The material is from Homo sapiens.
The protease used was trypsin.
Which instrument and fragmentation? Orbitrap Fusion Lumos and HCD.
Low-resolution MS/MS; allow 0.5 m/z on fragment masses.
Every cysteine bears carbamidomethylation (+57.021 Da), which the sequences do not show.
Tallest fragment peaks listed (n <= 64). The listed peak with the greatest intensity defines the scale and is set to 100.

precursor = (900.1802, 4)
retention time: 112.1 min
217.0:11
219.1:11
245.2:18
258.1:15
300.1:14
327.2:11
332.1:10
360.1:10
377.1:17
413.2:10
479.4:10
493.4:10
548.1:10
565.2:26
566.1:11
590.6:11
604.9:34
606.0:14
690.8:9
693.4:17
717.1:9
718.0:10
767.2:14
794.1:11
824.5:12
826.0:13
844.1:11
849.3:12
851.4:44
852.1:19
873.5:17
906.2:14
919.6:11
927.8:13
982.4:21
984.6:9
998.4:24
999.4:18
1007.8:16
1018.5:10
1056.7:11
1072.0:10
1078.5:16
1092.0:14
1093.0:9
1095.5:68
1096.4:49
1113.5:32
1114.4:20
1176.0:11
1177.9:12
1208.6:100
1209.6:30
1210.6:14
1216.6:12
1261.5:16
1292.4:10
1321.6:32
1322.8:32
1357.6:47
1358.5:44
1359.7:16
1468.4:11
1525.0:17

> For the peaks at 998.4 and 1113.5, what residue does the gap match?
The two peaks differ by 115.1; this matches aspartate (D), residue mass 115.0.

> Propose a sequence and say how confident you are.
VMEDAHLDAILILGEAFASDEPFDFGTQSTTEK
P(correct): 0.99

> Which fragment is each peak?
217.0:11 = unknown
219.1:11 = unknown
245.2:18 = unknown
258.1:15 = y2-H2O
300.1:14 = unknown
327.2:11 = unknown
332.1:10 = a3
360.1:10 = b3
377.1:17 = y3
413.2:10 = unknown
479.4:10 = unknown
493.4:10 = unknown
548.1:10 = unknown
565.2:26 = y5
566.1:11 = y5+i
590.6:11 = unknown
604.9:34 = b11^2
606.0:14 = unknown
690.8:9 = unknown
693.4:17 = y6
717.1:9 = unknown
718.0:10 = b13^2
767.2:14 = unknown
794.1:11 = unknown
824.5:12 = unknown
826.0:13 = unknown
844.1:11 = unknown
849.3:12 = unknown
851.4:44 = y8
852.1:19 = unknown
873.5:17 = unknown
906.2:14 = unknown
919.6:11 = unknown
927.8:13 = unknown
982.4:21 = b9
984.6:9 = unknown
998.4:24 = y9
999.4:18 = y9+i
1007.8:16 = unknown
1018.5:10 = unknown
1056.7:11 = b20^2
1072.0:10 = unknown
1078.5:16 = unknown
1092.0:14 = unknown
1093.0:9 = unknown
1095.5:68 = b10
1096.4:49 = b10+i
1113.5:32 = y10
1114.4:20 = y10+i
1176.0:11 = unknown
1177.9:12 = unknown
1208.6:100 = b11
1209.6:30 = b11+i
1210.6:14 = unknown
1216.6:12 = unknown
1261.5:16 = unknown
1292.4:10 = unknown
1321.6:32 = b12
1322.8:32 = b12+i
1357.6:47 = y12
1358.5:44 = y12+i
1359.7:16 = unknown
1468.4:11 = unknown
1525.0:17 = unknown

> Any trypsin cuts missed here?
Missed sites: 0.

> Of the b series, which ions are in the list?
b3, b9, b10, b11, b12, b13 and b20.